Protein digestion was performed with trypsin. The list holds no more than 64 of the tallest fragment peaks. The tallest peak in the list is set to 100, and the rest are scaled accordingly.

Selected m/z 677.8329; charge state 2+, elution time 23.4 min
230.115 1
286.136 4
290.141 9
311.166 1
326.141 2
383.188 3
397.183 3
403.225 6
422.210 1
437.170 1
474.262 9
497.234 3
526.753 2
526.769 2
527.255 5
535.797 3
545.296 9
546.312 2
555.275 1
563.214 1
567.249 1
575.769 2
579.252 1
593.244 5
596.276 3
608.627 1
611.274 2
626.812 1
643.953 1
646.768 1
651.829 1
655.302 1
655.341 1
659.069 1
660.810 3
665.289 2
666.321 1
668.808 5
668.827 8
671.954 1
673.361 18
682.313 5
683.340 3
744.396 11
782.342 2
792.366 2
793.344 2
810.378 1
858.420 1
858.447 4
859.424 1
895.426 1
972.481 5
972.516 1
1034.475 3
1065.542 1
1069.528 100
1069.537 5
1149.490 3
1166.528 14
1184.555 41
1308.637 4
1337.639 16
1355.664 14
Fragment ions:
mz,ion
286.136,b3
290.141,y2
383.188,b4
397.183,internal PNNA
403.225,y3
474.262,y4
497.234,b5
526.753,y10-17(2+)
545.296,y5
596.276,internal PNNAQA
611.274,b6
655.341,y6-18
665.289,b7-17
668.827,precursor-18(2+)
673.361,y6
682.313,b7
744.396,y7
792.366,b8-18
793.344,b8-17
810.378,b8
858.447,y8
972.481,y9
1065.542,b11
1069.537,y10
1166.528,y11-18
1184.555,y11
Matches:
- GLDPNNAQAAIDR [near certain]
Mods: none
Chemical formula: C55H91N19O21
Theoretical neutral mass: 1353.6637 Da
Measured neutral mass: 1353.651 Da